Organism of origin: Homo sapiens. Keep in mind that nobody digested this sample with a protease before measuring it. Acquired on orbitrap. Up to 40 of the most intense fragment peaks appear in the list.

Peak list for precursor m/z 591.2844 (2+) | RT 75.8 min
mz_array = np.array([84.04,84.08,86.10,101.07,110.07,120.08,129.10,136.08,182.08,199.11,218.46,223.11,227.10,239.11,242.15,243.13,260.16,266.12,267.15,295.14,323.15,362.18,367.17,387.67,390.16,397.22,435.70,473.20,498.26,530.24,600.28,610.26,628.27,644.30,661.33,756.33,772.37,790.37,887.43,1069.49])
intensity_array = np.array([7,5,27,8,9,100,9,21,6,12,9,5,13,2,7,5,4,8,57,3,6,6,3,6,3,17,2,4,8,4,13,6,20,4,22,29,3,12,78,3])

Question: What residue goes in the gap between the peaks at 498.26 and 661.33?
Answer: The peaks are 163.07 apart, matching tyrosine (Y) with residue mass 163.06.

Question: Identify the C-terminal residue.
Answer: The residue is leucine or isoleucine (L/I).

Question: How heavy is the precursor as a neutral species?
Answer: 1180.554 Da, obtained as 2 × (m/z − 1.00728).

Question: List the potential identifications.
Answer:
1. FFPEYTHQL: 0.99

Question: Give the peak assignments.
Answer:
120.08	imm F
887.43	y7
267.15	a2
756.33	internal PEYTHQ
86.10	imm L/I
661.33	y5
136.08	imm Y
628.27	internal PEYTH
397.22	y3
227.10	internal PE
790.37	y6
199.11	internal PE-28
110.07	imm H
498.26	y4
101.07	imm Q
266.12	internal HQ
242.15	y2-18
84.04	imm E-18
243.13	y2-17
530.24	internal YTHQ
260.16	y2
644.30	y5-17
295.14	b2
772.37	y6-18
367.17	internal THQ
390.16	internal PEY
239.11	internal TH
435.70	y7-17^2+

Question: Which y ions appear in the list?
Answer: y2, y3, y4, y5, y6 and y7.

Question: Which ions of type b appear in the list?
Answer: b2.

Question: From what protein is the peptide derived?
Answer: Histone acetyltransferase type B catalytic subunit (HAT1, O14929), residues 51 to 59.